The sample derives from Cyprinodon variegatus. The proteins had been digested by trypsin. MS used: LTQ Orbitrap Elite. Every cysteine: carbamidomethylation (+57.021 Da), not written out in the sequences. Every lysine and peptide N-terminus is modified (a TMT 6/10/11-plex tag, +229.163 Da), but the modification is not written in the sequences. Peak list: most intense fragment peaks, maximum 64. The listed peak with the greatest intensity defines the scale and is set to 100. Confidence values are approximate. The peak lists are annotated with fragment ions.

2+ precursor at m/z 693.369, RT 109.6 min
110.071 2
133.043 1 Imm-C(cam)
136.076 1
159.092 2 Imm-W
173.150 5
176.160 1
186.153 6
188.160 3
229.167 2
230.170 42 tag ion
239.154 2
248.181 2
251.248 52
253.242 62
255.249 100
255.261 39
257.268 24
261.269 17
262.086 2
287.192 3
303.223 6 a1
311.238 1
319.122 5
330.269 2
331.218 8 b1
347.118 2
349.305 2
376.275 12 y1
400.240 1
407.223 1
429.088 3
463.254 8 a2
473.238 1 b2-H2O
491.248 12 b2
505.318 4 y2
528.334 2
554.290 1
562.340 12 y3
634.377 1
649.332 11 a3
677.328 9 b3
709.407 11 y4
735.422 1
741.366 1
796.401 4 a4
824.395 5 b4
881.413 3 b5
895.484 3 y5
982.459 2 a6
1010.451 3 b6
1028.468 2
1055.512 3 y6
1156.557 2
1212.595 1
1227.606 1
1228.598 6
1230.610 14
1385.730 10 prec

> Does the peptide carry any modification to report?
No modifications to list.

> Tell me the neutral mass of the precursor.
Take the m/z, subtract 1.00728, multiply what remains by 2, and you get 1384.723 Da.

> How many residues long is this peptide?
The peptide is 7 residues long.

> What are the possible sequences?
TCWFGEK, high, 99%

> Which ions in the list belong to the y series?
y1, y2, y3, y4, y5 and y6.

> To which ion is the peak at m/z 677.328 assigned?
m/z 677.328 is assigned as b3, that is, the first 3 residues (TCW), charge 1+.

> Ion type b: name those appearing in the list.
b1, b2, b3, b4, b5 and b6.